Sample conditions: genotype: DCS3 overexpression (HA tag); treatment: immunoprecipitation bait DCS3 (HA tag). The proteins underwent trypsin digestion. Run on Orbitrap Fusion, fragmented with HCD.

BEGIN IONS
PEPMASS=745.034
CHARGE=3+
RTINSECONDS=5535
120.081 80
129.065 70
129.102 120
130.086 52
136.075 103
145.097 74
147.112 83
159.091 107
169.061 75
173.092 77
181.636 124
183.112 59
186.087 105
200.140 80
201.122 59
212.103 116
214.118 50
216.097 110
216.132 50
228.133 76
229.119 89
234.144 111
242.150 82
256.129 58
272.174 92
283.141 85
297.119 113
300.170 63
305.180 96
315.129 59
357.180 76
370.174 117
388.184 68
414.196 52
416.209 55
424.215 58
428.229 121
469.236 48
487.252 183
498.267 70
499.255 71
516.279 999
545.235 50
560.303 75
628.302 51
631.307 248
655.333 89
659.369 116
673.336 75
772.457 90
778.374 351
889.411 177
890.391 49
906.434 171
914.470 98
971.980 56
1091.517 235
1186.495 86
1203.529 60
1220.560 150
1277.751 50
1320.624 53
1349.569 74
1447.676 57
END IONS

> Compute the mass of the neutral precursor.
2232.080 Da, found by subtracting 1.00728 from the m/z and multiplying the difference by 3.

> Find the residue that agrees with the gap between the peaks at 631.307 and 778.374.
Taking the difference yields 147.067, in agreement with phenylalanine (F), residue mass 147.068.

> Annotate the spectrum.
147.11 y(1)+
234.14 y(2)+
305.18 y(3)+
516.28 y(5)+
631.31 y(6)+
778.37 y(7)+
906.43 y(8)+
1091.52 y(10)+
1220.56 y(11)+
1447.68 y(13)+
173.09 b(2)+
388.18 b(4)+
487.25 b(5)+
673.34 b(6)+
914.47 b(8)+
129.10 y(1)-H2O+
130.09 y(1)-NH3+
216.13 y(2)-H2O+
498.27 y(5)-H2O+
499.26 y(5)-NH3+
889.41 y(8)-NH3+
1203.53 y(11)-NH3+
971.98 y(17)-NH3++
256.13 b(3)-H2O+
370.17 b(4)-H2O+
469.24 b(5)-H2O+
145.10 a(2)+
186.09 int GQ
200.14 int QV-CO
201.12 int VE-CO
212.10 int PN
214.12 int NV
216.10 int TN
228.13 int QV
229.12 int VE
242.15 int LQ
272.17 int WL-CO
283.14 int PNA
297.12 int EGQ-H2O
300.17 int WL
315.13 int EGQ
357.18 int QVE
414.20 int QVEG
428.23 int WLQ
120.08 immonium F
159.09 immonium W

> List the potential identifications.
ATTNVWLQVEGQQFDPNASK (confidence 0.99)

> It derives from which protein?
Glutathione S-transferase F8, chloroplastic (GSTF8, Q96266), residues 144 to 163; the same sequence is also encoded elsewhere (other genes: 4).

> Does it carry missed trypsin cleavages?
No site was missed.